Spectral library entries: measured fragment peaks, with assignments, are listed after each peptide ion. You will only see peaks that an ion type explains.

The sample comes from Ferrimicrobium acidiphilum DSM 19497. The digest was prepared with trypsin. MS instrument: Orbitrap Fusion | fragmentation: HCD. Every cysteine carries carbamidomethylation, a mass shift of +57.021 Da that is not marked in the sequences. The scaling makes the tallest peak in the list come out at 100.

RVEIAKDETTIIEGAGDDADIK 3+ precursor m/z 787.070
498.305  14.3 = b4
512.777  14.9 = b9-H2O^2+
563.302  17.6 = b10-H2O^2+
569.340  19.0 = b5
572.306  9.7 = b10^2+
619.842  43.6 = b11-H2O^2+
628.850  35.7 = b11^2+
629.347  37.4 = b11^2+ iso1
676.387  12.8 = b12-H2O^2+
685.385  25.4 = b12^2+
733.340  32.5 = y7
749.913  25.0 = b13^2+
778.420  12.5 = b14^2+
781.069  16.3 = prec-H2O^3+
804.380  15.6 = y8
861.398  98.4 = y9
941.509  15.7 = b8
972.434  16.1 = y10-H2O
990.439  99.8 = y10
1050.507  36.5 = b20^2+
1103.523  100.0 = y11
1216.611  19.4 = y12
Est. probability: 0.99